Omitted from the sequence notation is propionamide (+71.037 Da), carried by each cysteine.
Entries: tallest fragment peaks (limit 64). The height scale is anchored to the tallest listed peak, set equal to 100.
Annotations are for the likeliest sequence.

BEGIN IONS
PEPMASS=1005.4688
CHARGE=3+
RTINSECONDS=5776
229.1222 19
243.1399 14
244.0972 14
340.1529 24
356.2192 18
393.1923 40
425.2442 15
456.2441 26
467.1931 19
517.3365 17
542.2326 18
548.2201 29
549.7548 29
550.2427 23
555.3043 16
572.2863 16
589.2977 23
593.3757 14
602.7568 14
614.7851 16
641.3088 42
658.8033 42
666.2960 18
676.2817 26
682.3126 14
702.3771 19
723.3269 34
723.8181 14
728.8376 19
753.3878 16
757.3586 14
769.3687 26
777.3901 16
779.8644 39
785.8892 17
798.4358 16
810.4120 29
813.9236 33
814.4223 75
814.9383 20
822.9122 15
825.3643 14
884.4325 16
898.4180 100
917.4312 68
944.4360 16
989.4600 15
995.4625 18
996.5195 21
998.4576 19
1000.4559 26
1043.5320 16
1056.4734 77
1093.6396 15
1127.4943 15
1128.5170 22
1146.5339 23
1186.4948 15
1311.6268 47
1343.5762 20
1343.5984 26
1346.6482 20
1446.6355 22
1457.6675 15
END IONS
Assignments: b8 = 898.4180, y9 = 1056.4734, y5 = 641.3088, y3 = 393.1923, internal CMLE = 548.2201, y6 = 769.3687, b4 = 456.2441, y12 = 1343.5984, b3-17 = 340.1529, y13^2 = 728.8376, internal FTAM(ox) = 467.1931, internal LEI = 356.2192, y11^2 = 614.7851, y10 = 1127.4943, b10-17 = 1186.4948
Call: QVEVDAQQCMLEILDTAGTEQFTAM(ox)R (90%)
PTMs: oxidation on M25
Formula: C125H204N34O46S3
Error: +0.5 ppm
Cleavages seen: 10 of 25
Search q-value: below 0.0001
Precursor neutral mass: 3013.385 Da

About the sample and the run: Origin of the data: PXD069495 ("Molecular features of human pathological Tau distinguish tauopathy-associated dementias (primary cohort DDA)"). The biological source of the sample is Homo sapiens. Sample details: material: cerebral cortex; clinical group: chronic traumatic encephalopathy; extract: sarkosyl-insoluble fraction. The peptides come from proteins digested with trypsin. Instrument = timsTOF Pro.